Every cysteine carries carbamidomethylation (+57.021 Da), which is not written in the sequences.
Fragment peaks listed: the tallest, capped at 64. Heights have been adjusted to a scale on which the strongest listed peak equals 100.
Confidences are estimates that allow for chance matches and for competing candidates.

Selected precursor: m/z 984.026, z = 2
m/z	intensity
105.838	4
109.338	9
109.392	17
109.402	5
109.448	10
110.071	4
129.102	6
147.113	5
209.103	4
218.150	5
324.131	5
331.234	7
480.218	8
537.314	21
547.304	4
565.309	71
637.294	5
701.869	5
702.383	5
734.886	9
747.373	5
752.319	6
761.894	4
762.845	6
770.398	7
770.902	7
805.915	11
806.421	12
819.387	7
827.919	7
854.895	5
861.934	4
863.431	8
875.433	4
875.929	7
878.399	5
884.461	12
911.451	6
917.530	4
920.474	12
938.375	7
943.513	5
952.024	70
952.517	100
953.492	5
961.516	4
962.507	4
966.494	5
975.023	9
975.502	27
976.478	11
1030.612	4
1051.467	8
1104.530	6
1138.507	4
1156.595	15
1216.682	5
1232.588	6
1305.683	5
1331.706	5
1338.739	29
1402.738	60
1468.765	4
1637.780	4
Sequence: LKDAHPGSTVTILTM[Oxidation]GPGR (90%)
PTMs: oxidation on M15
Calculated mass: 1966.0306 Da
Backbone bonds with an ion: 8 of 18
Observed mass: 1966.037 Da
Residues the ladder does not order: L1-K2, G7-S8, T9-V10, T11-I12, L13-R19
Ions assigned:
ion	m/z
y7	747.373
y9	961.516
y13	1305.683
y14	1402.738
y14²⁺	701.869
y15²⁺	770.398
y16²⁺	805.915
y17²⁺	863.431
b5	565.309
b8	806.421
y9-H2O	943.513
y14-CH4SO	1338.739
y15-NH3²⁺	761.894
b5-H2O	547.304
a5	537.314
prec-CH4SO²⁺	952.024
prec-H2O²⁺	975.023
prec-NH3²⁺	975.502
DAH internal	324.131
Imm-H	110.071
y15²⁺ 13C	770.902
prec-CH4SO²⁺ 13C	952.517
Likely co-fragmented peptide: AEIGEHDADISKEEILAK, 2+, precursor 984.50. Ions: y1 147.113, y2 218.150, y3 331.234, b6 637.294, b7 752.319, y8 917.530, y9 1030.612, b10 1051.467, b11 1138.507, y11 1216.682, y12 1331.706, y13 1468.765

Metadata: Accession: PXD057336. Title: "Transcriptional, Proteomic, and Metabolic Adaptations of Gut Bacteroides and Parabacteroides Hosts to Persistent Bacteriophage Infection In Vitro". Digest: trypsin. Instrument used: Orbitrap Exploris 480. Fragmentation used: HCD.